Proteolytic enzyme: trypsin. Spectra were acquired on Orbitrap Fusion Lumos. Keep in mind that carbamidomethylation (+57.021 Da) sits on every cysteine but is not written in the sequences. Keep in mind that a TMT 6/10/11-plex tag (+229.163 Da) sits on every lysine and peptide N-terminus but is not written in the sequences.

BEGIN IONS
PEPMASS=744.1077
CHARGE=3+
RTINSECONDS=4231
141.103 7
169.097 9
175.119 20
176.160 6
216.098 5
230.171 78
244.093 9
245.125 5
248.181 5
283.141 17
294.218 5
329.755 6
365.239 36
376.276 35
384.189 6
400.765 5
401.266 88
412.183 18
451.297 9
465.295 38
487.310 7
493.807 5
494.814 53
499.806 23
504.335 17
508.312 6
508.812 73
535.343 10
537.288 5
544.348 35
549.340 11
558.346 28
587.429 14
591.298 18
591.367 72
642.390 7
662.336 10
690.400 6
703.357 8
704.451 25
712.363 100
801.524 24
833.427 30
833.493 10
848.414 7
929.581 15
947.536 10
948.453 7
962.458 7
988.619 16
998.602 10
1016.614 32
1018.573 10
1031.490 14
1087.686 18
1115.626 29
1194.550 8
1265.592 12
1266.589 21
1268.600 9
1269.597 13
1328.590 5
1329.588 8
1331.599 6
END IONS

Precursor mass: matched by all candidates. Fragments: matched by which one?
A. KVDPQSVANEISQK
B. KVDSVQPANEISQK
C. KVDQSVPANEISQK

C fits best. Matched fragment ions of the b and y series: 12 for A, 14 for B and 18 for C.

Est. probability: 99%
What each peak is: 141.103 [int. PA-CO]; 169.097 [int. PA]; 216.098 [int. QS]; 230.171 [intact tag]; 244.093 [int. DQ]; 283.141 [int. PAN]; 294.218 [b1++]; 376.276 [y1+]; 401.266 [b3++]; 412.183 [int. PANE]; 465.295 [b4++]; 487.310 [y2-NH3+]; 499.806 [b5-H2O++]; 504.335 [y2+]; 508.812 [b5++]; 549.340 [b6-H2O++]; 558.346 [b6++]; 587.429 [b1+]; 591.367 [y3+]; 642.390 [b8++]; 690.400 [b9-H2O++]; 704.451 [y4+]; 801.524 [b3+]; 833.493 [y5+]; 929.581 [b4+]; 947.536 [y6+]; 988.619 [a5+]; 998.602 [b5-H2O+]; 1016.614 [b5+]; 1018.573 [y7+]; 1115.626 [y8+]